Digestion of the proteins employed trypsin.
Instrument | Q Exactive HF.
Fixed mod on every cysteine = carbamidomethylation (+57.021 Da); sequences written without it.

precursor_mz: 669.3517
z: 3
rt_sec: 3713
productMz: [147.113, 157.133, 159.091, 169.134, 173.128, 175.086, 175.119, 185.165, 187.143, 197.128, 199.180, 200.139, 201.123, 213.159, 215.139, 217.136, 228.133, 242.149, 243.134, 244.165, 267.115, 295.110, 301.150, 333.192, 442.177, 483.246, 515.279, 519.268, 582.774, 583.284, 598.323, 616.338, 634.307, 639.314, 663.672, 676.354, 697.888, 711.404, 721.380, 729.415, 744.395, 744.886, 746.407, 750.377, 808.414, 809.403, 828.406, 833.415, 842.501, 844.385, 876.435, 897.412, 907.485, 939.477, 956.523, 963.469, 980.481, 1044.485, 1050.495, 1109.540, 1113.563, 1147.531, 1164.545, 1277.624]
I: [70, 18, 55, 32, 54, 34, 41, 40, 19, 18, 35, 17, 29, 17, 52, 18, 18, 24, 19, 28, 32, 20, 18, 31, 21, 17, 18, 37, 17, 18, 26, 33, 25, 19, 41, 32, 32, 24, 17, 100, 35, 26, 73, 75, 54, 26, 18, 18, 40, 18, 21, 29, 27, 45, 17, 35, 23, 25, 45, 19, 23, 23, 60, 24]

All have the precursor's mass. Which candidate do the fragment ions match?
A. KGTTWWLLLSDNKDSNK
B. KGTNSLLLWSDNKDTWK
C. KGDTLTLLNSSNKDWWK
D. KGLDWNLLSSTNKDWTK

KGDTLTLLNSSNKDWWK, choice C.

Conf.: high
Interpreted peaks: 147.113 y1+, 159.091 W immonium, 187.143 int(TL-CO), 197.128 int(TL-H2O), 200.139 int(LN-CO), 215.139 int(TL), 228.133 int(LN), 301.150 b3+, 333.192 y2+, 515.279 b5+, 519.268 y3+, 582.774 y9++, 598.323 b6-H2O+, 616.338 b6+, 634.307 y4+, 639.314 y10++, 663.672 parent-NH3+++, 711.404 b7-H2O+, 729.415 b7+, 744.395 b14++, 842.501 b8+, 876.435 y6+, 939.477 y16++, 956.523 b9+, 963.469 y7+, 1050.495 y8+, 1113.563 b11-NH3+, 1147.531 y9-NH3+, 1164.545 y9+, 1277.624 y10+